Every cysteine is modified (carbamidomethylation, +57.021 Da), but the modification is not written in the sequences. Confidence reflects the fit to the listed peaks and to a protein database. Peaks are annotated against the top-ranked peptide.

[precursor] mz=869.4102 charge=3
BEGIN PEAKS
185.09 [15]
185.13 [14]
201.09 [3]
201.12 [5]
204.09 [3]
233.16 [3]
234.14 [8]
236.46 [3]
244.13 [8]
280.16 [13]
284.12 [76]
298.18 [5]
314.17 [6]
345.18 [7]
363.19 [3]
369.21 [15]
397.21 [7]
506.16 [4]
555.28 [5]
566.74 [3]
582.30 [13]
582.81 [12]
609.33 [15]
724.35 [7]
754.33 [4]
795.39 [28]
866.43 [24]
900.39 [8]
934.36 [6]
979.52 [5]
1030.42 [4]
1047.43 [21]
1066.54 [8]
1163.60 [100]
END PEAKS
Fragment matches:
| m/z | ion |
|---|---|
| 234.14 | y2 |
| 363.19 | y3 |
| 609.33 | y5 |
| 724.35 | y6 |
| 795.39 | y7 |
| 866.43 | y8 |
| 1066.54 | y10 |
| 1163.60 | y11 |
| 582.30 | y11²⁺ |
| 185.13 | b2 |
| 314.17 | b3 |
| 900.39 | b8 |
| 1047.43 | b9 |
| 345.18 | y3-H2O |
| 185.09 | int(PS) |
| 201.09 | int(AE) |
| 201.12 | int(SL) |
| 280.16 | int(LPS-H2O) |
| 284.12 | int(PAD) |
| 298.18 | int(LPS) |
| 369.21 | int(PSLA) |
| 397.21 | int(PADL) |
| 506.16 | int(NDEM[Oxidation]) |
| 555.28 | int(PSLAAD) |
Peptide matches:
1) IAEVENDEM[Oxidation]PADLPSLAADFVESK, very high
Explained intensity: 89%
Cleavages seen: 12 of 23
Protein: Albumin (ALB, P02768)
Position in protein: 314-337
Neutral mass: 2605.209 Da
Residues the ladder does not order: I1-A2, V4-E8, P10-L13, S15-L16, F20-V21, S23-K24

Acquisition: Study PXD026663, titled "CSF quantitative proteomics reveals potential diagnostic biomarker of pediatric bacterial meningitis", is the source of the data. Organism(s): Homo sapiens. The sample was digested using trypsin. The experiment used Q Exactive as its mass spectrometer. Charge deconvolution was applied to those fragments whose charge was readable.